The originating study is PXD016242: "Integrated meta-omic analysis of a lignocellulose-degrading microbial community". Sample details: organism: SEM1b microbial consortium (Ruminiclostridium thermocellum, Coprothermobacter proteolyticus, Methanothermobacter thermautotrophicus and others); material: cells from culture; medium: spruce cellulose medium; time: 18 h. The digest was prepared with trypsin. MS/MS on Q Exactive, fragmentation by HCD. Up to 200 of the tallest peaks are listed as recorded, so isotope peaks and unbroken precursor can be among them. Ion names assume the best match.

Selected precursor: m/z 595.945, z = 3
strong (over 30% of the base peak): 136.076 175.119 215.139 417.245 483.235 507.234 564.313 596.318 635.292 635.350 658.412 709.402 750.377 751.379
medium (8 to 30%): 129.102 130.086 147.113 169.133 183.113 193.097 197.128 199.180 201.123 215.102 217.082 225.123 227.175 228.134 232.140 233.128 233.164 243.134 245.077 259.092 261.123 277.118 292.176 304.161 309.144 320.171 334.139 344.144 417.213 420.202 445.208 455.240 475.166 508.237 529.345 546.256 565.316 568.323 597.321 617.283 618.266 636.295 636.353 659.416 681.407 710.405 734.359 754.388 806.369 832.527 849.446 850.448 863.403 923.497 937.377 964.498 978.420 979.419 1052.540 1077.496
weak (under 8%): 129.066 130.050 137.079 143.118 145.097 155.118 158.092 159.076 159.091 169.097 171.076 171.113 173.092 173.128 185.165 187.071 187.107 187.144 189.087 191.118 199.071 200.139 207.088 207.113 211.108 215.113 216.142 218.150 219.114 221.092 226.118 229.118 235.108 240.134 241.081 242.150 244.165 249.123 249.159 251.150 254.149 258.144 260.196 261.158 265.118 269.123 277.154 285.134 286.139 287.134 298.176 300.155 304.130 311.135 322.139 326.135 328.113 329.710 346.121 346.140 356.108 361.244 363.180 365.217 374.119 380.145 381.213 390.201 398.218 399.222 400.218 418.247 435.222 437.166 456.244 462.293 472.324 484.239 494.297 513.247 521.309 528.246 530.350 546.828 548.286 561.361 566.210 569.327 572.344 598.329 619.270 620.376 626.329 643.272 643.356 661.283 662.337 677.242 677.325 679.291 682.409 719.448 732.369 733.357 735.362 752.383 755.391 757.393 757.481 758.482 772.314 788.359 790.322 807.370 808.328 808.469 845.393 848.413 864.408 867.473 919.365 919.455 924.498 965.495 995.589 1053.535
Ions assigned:
ion	m/z
y(6)	750.377
immonium Y	136.076
y(5)	635.350
y(4)	564.313
y(1)	175.119
y(3)	417.245
a(2)	215.139
y(6) 13C	751.379
y(7)	849.446
y(5) 13C	636.353
y(2)	304.161
b(2)	243.134
b(2)-H2O	225.123
b(5)-H2O	546.256
internal-EVD	344.144
y(4) 13C	565.316
y(7) 13C	850.448
b(8)	937.377
b(4)-H2O	445.208
internal-DAF	334.139
internal-TDEE	475.166
y(1)-NH3	158.092
b(6)-H2O	661.283
internal-GYT	322.139
b(3)	300.155
y(3)-NH3	400.218
internal-DEE	374.119
y(2)-NH3	287.134
internal-TDE	346.121
y(3) 13C	418.247
b(7)-H2O	790.322
b(8)-H2O	919.365
y(6) 13C2	752.383
internal-LGYT	435.222
b(7)	808.328
internal-TDE-H2O	328.113
internal-GYT-H2O	304.130
immonium Y 13C	137.079
b(6)	679.291
internal-EVD-H2O	326.135
y(6)-H2O	732.369
internal-VDA	286.139
y(6)-NH3	733.357
internal-GYTD	437.166
a(2) 13C	216.142
internal-YTD	380.145
internal-FLE	390.201
internal-DEE-H2O	356.108
Likeliest peptide: ELGYTDEEVDAFLER (very strong)
Mods: none
Explained intensity: 34%
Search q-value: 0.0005
Species: Methanothermobacter thermautotrophicus